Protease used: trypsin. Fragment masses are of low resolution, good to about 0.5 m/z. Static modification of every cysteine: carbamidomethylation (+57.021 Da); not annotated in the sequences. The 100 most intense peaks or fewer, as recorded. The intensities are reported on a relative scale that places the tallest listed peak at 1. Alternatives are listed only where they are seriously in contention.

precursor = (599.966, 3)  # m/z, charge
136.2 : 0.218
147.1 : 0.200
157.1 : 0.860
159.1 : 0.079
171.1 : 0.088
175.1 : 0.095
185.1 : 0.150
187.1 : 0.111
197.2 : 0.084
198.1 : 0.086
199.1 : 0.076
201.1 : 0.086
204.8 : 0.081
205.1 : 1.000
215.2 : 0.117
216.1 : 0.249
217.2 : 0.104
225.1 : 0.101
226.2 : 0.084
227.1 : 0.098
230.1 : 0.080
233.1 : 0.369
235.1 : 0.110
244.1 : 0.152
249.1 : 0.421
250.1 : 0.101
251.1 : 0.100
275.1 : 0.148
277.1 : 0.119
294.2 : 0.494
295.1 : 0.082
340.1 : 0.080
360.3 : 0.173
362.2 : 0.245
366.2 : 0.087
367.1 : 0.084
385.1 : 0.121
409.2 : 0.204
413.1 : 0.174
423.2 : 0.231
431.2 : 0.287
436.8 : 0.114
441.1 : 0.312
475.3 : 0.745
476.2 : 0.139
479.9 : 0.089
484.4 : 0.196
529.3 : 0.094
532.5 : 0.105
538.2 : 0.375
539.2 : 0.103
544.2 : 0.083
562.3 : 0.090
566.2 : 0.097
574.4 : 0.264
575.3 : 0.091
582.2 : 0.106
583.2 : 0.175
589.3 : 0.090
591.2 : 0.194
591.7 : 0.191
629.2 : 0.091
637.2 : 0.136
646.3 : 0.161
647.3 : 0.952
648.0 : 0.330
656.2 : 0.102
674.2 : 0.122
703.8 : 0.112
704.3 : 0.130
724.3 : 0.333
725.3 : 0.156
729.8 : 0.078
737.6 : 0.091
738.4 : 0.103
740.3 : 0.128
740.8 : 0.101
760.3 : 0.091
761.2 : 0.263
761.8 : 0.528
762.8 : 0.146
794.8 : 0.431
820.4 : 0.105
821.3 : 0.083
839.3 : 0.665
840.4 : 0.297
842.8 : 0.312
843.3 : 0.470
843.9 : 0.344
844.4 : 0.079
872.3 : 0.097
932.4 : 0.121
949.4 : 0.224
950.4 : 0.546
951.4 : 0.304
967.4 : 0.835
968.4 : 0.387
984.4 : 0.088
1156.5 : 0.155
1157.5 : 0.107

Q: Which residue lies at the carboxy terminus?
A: K, lysine.

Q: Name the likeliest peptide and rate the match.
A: LYDLHGDCSYVLSKK, firm

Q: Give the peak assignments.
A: 136.2 -> imm. Y, 147.1 -> y1, 249.1 -> a2, 275.1 -> y2, 277.1 -> b2, 362.2 -> y3, 475.3 -> y4, 476.2 -> y4 13C, 574.4 -> y5, 575.3 -> y5 13C, 647.3 -> y11^2, 737.6 -> y6, 761.8 -> y13^2, 843.3 -> y14^2, 984.4 -> y8, 1156.5 -> y10, 1157.5 -> y10 13C

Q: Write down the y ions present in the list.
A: y1, y2, y3, y4, y5, y6, y8, y10, y11, y13 and y14.

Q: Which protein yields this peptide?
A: Mucin-5B (MUC5B, Q9HC84), residues 440 to 454.

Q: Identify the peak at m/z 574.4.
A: The ion at m/z 574.4 is y5, corresponding to the last 5 residues (VLSKK), charge 1+.

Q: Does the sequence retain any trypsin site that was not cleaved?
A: 1 in total, after K14.